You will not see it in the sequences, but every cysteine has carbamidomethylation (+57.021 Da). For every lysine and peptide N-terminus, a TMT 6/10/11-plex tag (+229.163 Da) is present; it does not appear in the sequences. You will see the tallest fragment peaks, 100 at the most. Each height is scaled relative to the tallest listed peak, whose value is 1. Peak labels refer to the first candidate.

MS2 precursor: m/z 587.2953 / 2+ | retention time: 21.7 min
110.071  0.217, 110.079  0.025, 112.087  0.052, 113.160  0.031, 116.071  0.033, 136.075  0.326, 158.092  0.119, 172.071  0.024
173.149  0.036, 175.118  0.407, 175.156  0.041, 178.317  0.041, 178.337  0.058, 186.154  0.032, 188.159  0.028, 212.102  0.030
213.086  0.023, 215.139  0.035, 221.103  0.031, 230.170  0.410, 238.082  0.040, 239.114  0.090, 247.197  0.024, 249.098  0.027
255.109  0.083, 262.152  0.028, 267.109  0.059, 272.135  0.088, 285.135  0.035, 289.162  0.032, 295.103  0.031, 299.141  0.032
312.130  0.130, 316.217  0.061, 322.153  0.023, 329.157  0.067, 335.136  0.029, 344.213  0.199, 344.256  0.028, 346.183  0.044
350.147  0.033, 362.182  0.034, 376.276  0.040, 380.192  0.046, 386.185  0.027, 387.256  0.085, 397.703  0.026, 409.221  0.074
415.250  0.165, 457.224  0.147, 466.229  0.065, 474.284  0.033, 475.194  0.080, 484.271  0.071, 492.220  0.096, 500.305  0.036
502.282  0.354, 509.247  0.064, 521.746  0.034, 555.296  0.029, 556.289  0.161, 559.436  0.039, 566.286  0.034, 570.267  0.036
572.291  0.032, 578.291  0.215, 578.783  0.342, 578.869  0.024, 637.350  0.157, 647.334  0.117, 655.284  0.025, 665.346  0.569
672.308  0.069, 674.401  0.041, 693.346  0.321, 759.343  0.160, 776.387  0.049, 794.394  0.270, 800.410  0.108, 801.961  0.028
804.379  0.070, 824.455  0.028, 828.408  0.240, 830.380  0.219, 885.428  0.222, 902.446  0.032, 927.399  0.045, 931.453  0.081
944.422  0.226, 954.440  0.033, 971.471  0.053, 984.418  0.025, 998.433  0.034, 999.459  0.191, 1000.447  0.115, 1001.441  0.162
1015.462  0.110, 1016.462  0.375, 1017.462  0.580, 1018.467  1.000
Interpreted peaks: 112.087 = imm R-NH3; 136.075 = imm Y; 158.092 = y1-NH3; 172.071 = GN internal; 175.118 = y1; 230.170 = intact tag; 272.135 = y2-NH3; 289.162 = y2; 316.217 = a1; 329.157 = y3-NH3; 335.136 = YGN internal; 344.213 = b1; 346.183 = y3; 387.256 = a2; 415.250 = b2; 474.284 = a3; 484.271 = b3-H2O; 492.220 = y4-NH3; 502.282 = b3; 509.247 = y4; 578.291 = precursor-H2O²⁺; 578.783 = precursor-NH3²⁺; 637.350 = a4; 647.334 = b4-H2O; 655.284 = y5-NH3; 665.346 = b4; 672.308 = y5; 759.343 = y6; 800.410 = a5; 828.408 = b5; 830.380 = y7; 885.428 = b6
Candidate: NASYYGNR
Posterior probability: 99%
Mods: only the fixed ones | Molecular formula: C48[13C]4H77N14[15N]O16 | Monoisotopic mass: 1172.5777 Da | Share of listed intensity explained: 46% | Observed mass: 1172.576 Da | Order not shown by the fragments: none

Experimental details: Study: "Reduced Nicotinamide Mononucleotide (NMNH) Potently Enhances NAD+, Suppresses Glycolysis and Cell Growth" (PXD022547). The sample was sourced from Homo sapiens. Sample conditions: material: cultured cells. The proteins had been digested by trypsin. Instrument: Orbitrap Fusion Lumos (fragmentation by HCD).